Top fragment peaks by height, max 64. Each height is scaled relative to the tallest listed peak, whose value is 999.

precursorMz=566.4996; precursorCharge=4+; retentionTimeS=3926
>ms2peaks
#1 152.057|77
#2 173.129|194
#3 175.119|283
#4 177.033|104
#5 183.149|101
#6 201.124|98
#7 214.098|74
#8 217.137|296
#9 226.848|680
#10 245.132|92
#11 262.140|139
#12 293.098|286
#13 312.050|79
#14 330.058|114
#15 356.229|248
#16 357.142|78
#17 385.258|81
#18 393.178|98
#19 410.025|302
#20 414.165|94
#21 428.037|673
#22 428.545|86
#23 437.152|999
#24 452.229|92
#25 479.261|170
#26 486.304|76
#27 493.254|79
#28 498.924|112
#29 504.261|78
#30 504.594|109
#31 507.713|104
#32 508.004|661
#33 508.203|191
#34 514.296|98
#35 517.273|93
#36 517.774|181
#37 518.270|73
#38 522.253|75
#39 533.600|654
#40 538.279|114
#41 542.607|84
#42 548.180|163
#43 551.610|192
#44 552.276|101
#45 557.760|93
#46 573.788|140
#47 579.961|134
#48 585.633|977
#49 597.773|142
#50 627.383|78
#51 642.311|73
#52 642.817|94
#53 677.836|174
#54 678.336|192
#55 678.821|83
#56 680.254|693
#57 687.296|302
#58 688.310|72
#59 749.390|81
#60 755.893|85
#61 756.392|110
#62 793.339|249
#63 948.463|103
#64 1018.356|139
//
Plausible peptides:
- KAGVPC(+305.07)VPGSDGPLGDDMDK [speculative, 35%]
Annotation:
- y2, 262.140
- y3, 393.178
- y4, 508.203
- y6, 680.254
- y7, 793.339
- b4, 356.229
- b9++, 557.760
- b12++, 687.296

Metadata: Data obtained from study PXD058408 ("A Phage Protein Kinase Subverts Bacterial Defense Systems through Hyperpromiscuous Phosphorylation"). Source organism: Escherichia coli. Conditions of this sample: material: cells. Proteolysis was carried out with trypsin. Fragmentation type: HCD.